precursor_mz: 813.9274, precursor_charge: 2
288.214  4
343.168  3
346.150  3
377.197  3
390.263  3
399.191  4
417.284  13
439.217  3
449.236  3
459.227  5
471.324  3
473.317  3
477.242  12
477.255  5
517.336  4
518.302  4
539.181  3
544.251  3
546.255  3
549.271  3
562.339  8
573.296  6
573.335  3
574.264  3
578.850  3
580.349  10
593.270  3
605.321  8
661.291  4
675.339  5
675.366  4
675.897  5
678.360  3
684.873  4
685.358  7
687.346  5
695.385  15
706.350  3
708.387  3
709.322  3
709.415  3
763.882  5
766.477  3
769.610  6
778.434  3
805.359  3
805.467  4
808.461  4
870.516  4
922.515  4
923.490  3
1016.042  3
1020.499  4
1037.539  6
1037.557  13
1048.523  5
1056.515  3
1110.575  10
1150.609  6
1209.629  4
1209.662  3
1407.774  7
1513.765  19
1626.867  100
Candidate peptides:
  LFDTIDNLDYAAKK (confidence 0.99)
Elemental formula: C74H115N17O24 | Monoisotopic mass: 1625.8301 Da | Share of listed intensity explained: 27% | Bonds covered: 8 of 13 | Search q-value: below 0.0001 | Neutral mass: 1625.840 Da | Order not fixed by the main ion series: F2-T4, A11-K14
Peak assignments:
288.214  4 (n/a)
343.168  3 (n/a)
346.150  3 (n/a)
377.197  3 (n/a)
390.263  3 (n/a)
399.191  4 (n/a)
417.284  13 (y(4))
439.217  3 (n/a)
449.236  3 (n/a)
459.227  5 (b(4)-H2O)
471.324  3 (n/a)
473.317  3 (n/a)
477.242  12 (b(4))
477.255  5 (n/a)
517.336  4 (n/a)
518.302  4 (n/a)
539.181  3 (n/a)
544.251  3 (n/a)
546.255  3 (n/a)
549.271  3 (n/a)
562.339  8 (n/a)
573.296  6 (n/a)
573.335  3 (n/a)
574.264  3 (n/a)
578.850  3 (n/a)
580.349  10 (y(5))
593.270  3 (n/a)
605.321  8 (n/a)
661.291  4 (n/a)
675.339  5 (y(12)-NH3++)
675.366  4 (n/a)
675.897  5 (n/a)
678.360  3 (y(6)-NH3)
684.873  4 (n/a)
685.358  7 (n/a)
687.346  5 (b(6)-H2O)
695.385  15 (y(6))
706.350  3 (n/a)
708.387  3 (n/a)
709.322  3 (n/a)
709.415  3 (n/a)
763.882  5 (n/a)
766.477  3 (n/a)
769.610  6 (n/a)
778.434  3 (n/a)
805.359  3 (n/a)
805.467  4 (n/a)
808.461  4 (y(7))
870.516  4 (n/a)
922.515  4 (y(8))
923.490  3 (n/a)
1016.042  3 (n/a)
1020.499  4 (y(9)-NH3)
1037.539  6 (y(9))
1037.557  13 (n/a)
1048.523  5 (n/a)
1056.515  3 (n/a)
1110.575  10 (n/a)
1150.609  6 (y(10))
1209.629  4 (n/a)
1209.662  3 (n/a)
1407.774  7 (n/a)
1513.765  19 (y(13))
1626.867  100 (n/a)

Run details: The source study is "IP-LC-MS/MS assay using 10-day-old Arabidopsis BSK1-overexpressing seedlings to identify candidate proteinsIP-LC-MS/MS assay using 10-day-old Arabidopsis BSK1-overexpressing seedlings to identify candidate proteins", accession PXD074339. Organism of origin: Arabidopsis thaliana. Sample details: material: seedlings; time: 10 days; extract: anti-GFP immunoprecipitation. Digestion was done with trypsin. Data were collected with CID fragmentation on timsTOF Pro.